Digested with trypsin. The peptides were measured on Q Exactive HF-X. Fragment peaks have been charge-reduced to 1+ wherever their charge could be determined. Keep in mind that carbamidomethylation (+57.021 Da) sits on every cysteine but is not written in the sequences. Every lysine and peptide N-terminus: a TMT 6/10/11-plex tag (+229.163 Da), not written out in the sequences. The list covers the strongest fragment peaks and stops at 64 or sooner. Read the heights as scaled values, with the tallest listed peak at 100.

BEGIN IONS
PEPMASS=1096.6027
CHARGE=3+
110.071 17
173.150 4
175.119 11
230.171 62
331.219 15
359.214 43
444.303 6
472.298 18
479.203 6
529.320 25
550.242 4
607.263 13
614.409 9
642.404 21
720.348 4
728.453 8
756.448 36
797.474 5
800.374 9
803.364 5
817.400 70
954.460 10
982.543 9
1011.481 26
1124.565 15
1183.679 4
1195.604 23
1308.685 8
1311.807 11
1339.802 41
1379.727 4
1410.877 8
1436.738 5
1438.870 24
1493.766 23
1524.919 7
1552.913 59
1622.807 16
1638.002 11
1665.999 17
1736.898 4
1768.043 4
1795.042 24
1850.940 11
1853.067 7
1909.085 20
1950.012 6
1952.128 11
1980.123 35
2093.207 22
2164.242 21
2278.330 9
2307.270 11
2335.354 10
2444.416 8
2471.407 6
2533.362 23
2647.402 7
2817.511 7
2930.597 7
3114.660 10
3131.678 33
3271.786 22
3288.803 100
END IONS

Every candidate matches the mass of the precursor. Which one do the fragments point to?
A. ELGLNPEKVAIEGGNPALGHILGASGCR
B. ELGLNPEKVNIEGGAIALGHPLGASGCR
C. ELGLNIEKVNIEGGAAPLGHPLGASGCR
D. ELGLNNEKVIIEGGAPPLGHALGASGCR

B, sequence ELGLNPEKVNIEGGAIALGHPLGASGCR.

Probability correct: 0.99
Peak assignments: 817.400 is y8, 230.171 is tag ion, 1552.913 is b10, 359.214 is b1, 1339.802 is b8, 756.448 is b5, 1980.123 is b15, 1011.481 is y10, 529.320 is b3, 1795.042 is b12, 1438.870 is b9, 1493.766 is y16, 1195.604 is y12, 2093.207 is b16, 642.404 is b4, 2164.242 is b17, 1909.085 is b14, 472.298 is b2, 1665.999 is b11, 110.071 is immonium H, 1622.807 is y17, 331.219 is a1, 1124.565 is y11, 607.263 is y6, 1311.807 is a8, 1638.002 is a11, 175.119 is y1, 1952.128 is a15, 954.460 is y9, 800.374 is y8-17, 614.409 is a4, 982.543 is b7, 1308.685 is y13, 728.453 is a5, 1410.877 is a9, 1524.919 is a10, 479.203 is y4, 444.303 is a2, 2471.407 is b20, 1436.738 is y15, 797.474 is internal PEKVN, 1379.727 is y14, 720.348 is y7, 550.242 is y5